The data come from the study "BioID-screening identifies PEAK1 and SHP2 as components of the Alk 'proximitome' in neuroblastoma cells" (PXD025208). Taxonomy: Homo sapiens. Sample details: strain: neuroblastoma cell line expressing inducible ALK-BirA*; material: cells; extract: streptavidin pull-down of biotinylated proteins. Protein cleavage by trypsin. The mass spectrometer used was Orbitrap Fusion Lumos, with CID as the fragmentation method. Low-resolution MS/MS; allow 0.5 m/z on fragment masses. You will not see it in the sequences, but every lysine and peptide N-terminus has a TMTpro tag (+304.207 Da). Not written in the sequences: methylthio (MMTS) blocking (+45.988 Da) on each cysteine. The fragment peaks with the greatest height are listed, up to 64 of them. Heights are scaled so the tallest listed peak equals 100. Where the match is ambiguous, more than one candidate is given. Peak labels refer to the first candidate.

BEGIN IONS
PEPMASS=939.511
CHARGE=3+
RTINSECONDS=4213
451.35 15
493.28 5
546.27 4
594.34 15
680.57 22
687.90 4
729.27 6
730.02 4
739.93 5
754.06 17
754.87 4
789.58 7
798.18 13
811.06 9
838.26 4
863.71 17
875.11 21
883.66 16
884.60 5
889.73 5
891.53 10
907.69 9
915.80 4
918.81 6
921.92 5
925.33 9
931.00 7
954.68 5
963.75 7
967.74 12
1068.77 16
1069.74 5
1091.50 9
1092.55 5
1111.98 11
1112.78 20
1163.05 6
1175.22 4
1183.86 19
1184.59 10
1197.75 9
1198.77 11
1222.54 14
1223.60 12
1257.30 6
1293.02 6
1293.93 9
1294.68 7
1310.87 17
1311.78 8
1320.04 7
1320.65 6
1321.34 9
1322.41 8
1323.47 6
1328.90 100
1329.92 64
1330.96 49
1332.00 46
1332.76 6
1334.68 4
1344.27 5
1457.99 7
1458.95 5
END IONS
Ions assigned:
m/z 451.35: y1 +K
m/z 883.66: y2 +K
m/z 954.68: y3 +A
m/z 1068.77: y4 +N
m/z 1197.75: y5 +E
m/z 1310.87: y6 +L
m/z 1457.99: y7 +F
m/z 798.18: y8²⁺ +H
m/z 863.71: y9²⁺ +M
m/z 963.75: y11²⁺ +AE
m/z 1111.98: y14²⁺ +PAE
m/z 493.28: b2 +GM
m/z 594.34: b3 +T
m/z 891.53: b6 +PAE
m/z 1091.50: b8 +AE
m/z 546.27: b8²⁺
m/z 1222.54: b9 +M
m/z 680.57: b10²⁺ +H
m/z 754.06: b11²⁺ +F
m/z 875.11: b13²⁺ +LE
m/z 967.74: b15²⁺ +NA
m/z 1183.86: b16²⁺ +K
m/z 1293.93: y6-NH3
m/z 884.60: y2 isotope
m/z 1069.74: y4 isotope
m/z 1092.55: b8 isotope
m/z 1223.60: b9 isotope
m/z 1311.78: y6 isotope
m/z 1458.95: y7 isotope
What it could be:
1. GMTPAEAEMHFLENAKK (very strong)
Chemical formula: C106[13C]21H205N25[15N]6O35S2; Calculated monoisotopic mass: 2815.5182 Da; Explained intensity: 41%; Bond coverage: 12 of 16; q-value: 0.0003; Species: Homo sapiens; Neutral mass: 2815.511 Da; Residues whose order the peaks leave open: G1-M2, P4-E6, A7-E8